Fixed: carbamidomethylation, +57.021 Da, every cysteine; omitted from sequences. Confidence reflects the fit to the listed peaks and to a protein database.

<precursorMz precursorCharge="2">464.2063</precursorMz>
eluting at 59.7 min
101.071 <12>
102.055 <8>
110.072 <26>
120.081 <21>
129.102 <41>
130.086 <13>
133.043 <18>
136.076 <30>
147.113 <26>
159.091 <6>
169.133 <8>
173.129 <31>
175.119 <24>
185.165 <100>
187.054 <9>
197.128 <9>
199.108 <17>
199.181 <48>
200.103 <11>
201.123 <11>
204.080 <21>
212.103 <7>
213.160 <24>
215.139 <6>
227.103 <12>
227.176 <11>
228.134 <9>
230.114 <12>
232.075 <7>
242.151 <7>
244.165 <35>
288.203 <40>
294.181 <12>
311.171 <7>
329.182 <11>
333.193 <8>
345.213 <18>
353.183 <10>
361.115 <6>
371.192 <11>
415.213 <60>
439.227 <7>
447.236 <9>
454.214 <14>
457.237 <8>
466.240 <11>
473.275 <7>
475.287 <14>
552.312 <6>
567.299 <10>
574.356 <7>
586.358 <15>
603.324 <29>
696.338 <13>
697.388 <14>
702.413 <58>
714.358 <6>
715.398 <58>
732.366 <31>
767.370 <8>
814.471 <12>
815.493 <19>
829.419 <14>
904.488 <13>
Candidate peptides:
  CAELCFK | fairly high, 90%
PTMs: only the fixed ones | Elemental formula: C39H62N10O12S2 | Monoisotopic mass: 926.3990 Da | Mass error: -1.0 ppm | Share of listed intensity explained: 18% | Backbone bonds with an ion: 6 of 6 | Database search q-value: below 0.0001 | Protein: Methyltransferase type 11 domain-containing protein (DPMN_101365, A0A9D4R9N1) | Precursor neutral mass: 926.398 Da | Order not shown by the fragments: none
Assignments:
y1 147.113
y2 294.181
y3 454.214
y4 567.299
y5 696.338
y6 767.370
b2 232.075
b3 361.115
y1-H2O 129.102
y1-NH3 130.086
a1 133.043
a2 204.080
imm(E) 102.055
imm(F) 120.081
Likely also present: VPEGVNWK [z=2] - b2 197.128, y2 333.193, y3 447.236, y5 603.324, y6 732.366, y7 829.419

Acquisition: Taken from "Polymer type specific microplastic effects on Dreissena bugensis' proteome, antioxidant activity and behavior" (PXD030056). The sample under study is from Dreissena rostriformis bugensis. Sample conditions: material: digestive gland. The protease here was trypsin. Data acquired on Q Exactive HF-X.